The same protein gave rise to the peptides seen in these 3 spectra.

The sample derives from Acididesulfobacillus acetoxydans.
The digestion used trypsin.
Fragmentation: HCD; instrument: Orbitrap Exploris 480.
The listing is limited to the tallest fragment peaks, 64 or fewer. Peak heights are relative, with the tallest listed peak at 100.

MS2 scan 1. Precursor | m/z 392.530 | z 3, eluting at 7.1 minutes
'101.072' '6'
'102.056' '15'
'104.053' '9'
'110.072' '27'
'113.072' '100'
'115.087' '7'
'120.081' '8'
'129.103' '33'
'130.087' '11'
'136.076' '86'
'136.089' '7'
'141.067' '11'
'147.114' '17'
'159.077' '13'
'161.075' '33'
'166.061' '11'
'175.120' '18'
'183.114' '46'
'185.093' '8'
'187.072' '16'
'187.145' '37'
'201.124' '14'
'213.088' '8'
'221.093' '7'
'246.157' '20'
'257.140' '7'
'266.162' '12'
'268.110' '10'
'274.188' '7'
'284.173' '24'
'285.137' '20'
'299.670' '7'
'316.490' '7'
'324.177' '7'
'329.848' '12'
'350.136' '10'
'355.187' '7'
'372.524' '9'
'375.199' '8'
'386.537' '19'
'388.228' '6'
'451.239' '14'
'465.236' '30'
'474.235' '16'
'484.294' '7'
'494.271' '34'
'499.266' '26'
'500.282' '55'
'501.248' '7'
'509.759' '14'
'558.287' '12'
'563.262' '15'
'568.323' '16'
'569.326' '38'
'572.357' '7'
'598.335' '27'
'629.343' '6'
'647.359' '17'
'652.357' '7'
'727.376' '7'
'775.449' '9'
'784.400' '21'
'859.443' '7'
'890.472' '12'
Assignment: EVYGEVSQHK
Estimated probability: 0.99
Peaks accounted for:
  147.114 y_1+ +K
  284.173 y_2+ +H
  499.266 y_4+ +SQ
  598.335 y_5+ +V
  299.670 y_5++
  727.376 y_6+ +E
  784.400 y_7+ +G
  474.235 y_8++ +Y
  129.103 y_1-H2O+
  130.087 y_1-NH3+
  266.162 y_2-H2O+
  355.187 y_6-H2O++
  102.056 a_1+
  201.124 a_2+
  350.136 internal YGE
  101.072 Q immonium
  110.072 H immonium
  136.076 Y immonium

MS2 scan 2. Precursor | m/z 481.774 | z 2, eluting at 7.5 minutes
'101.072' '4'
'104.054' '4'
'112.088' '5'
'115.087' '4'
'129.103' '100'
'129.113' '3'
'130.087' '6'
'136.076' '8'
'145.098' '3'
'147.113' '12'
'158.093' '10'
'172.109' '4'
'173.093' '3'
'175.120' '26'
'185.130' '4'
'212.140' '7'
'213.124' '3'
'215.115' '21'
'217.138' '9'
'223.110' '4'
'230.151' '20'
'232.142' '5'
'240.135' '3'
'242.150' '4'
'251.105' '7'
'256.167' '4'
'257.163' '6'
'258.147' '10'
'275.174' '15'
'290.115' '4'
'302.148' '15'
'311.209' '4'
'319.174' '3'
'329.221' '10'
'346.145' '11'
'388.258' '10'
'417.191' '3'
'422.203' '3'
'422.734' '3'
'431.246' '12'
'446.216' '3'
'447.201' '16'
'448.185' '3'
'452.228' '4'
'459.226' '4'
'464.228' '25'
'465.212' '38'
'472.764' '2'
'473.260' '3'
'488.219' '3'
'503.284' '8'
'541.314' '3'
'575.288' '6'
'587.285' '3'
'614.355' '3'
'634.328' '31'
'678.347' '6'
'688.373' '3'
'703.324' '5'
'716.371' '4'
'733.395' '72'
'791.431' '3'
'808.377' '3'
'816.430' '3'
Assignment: TKVMDIQK
Estimated probability: 0.99
Peaks accounted for:
  147.113 y_1+ +K
  275.174 y_2+ +Q
  388.258 y_3+ +I
  503.284 y_4+ +D
  634.328 y_5+ +M
  733.395 y_6+ +V
  431.246 y_7++ +K
  230.151 b_2+ +TK
  329.221 b_3+ +V
  575.288 b_5+ +MD
  688.373 b_6+ +I
  816.430 b_7+ +Q
  129.103 y_1-H2O+
  130.087 y_1-NH3+
  257.163 y_2-H2O+
  258.147 y_2-NH3+
  716.371 y_6-NH3+
  422.734 y_7-NH3++
  212.140 b_2-H2O+
  213.124 b_2-NH3+
  311.209 b_3-H2O+
  472.764 precursor-H2O++
  473.260 precursor-NH3++
  346.145 internal VMD
  459.226 internal VMDI
  488.219 internal MDIQ
  101.072 Q immonium
  104.054 M immonium

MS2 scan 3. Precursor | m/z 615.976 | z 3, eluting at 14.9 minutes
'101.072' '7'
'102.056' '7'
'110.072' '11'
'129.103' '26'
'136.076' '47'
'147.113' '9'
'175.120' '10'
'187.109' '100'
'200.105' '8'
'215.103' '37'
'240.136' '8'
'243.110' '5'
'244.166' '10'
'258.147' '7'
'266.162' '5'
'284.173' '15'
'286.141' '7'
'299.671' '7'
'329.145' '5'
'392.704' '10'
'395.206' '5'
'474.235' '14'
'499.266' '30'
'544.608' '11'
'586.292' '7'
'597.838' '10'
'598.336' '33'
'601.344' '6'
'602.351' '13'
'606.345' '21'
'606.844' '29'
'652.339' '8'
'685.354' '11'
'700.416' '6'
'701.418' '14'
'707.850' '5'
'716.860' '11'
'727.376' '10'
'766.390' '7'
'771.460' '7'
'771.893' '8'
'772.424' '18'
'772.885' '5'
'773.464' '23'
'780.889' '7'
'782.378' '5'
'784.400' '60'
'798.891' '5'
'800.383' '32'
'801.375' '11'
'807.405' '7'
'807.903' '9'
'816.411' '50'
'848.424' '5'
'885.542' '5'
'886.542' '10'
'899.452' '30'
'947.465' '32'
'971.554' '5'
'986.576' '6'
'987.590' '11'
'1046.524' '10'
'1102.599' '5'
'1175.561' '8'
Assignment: DVAQEKEVYGEVSQHK
Estimated probability: 0.99
Peaks accounted for:
  147.113 y_1+ +K
  284.173 y_2+ +H
  499.266 y_4+ +SQ
  598.336 y_5+ +V
  299.671 y_5++
  727.376 y_6+ +E
  784.400 y_7+ +G
  392.704 y_7++
  947.465 y_8+ +Y
  474.235 y_8++
  1046.524 y_9+ +V
  652.339 y_11++ +KE
  716.860 y_12++ +E
  780.889 y_13++ +Q
  816.411 y_14++ +A
  544.608 y_14+++
  215.103 b_2+ +DV
  286.141 b_3+ +A
  800.383 b_7+
  899.452 b_8+ +V
  129.103 y_1-H2O+
  266.162 y_2-H2O+
  395.206 y_3-NH3+
  766.390 y_7-H2O+
  707.850 y_12-H2O++
  807.405 y_14-H2O++
  807.903 y_14-NH3++
  782.378 b_7-H2O+
  187.109 a_2+
  258.147 a_3+
  200.105 internal AQ
  329.145 internal AQE
  101.072 Q immonium
  102.056 E immonium
  110.072 H immonium
  136.076 Y immonium

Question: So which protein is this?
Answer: 4Fe-4S ferredoxin-type, iron-sulphur binding domain protein (DEACI_2563, A0A8S0WGH5).

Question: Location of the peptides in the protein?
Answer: TKVMDIQK (38-45), DVAQEKEVYGEVSQHK (114-129), EVYGEVSQHK (120-129).

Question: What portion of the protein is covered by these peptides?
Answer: 24 of 198 amino acid residues (12%).